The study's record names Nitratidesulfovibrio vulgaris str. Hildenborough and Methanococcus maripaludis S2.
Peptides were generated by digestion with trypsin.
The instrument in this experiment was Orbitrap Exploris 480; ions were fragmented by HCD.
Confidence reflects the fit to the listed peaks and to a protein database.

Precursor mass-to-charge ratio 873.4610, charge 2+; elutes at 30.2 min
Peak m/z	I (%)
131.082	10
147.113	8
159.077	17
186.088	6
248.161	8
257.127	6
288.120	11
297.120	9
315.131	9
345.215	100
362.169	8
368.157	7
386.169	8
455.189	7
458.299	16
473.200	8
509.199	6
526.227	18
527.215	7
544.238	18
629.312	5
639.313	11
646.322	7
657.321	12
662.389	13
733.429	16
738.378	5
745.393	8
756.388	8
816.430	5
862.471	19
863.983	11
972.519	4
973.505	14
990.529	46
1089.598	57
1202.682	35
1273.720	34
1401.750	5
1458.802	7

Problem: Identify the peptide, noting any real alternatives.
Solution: SAEGQALVQEAGFIPTK [very strong]

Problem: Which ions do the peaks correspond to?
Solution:
a_2 131.082
y_1 147.113
b_2 159.077
internal GQ 186.088
y_2 248.161
internal GQA 257.127
b_3 288.120
internal EGQ-H2O 297.120
internal EGQ 315.131
y_3 345.215
internal AEGQ 386.169
b_5-H2O 455.189
y_4 458.299
b_5 473.200
b_6-H2O 526.227
b_6-NH3 527.215
b_6 544.238
b_7-H2O 639.313
b_7 657.321
y_6 662.389
y_7 733.429
b_8-H2O 738.378
b_8 756.388
y_8 862.471
y_9-H2O 972.519
y_9-NH3 973.505
y_9 990.529
y_10 1089.598
y_11 1202.682
y_12 1273.720
y_14 1458.802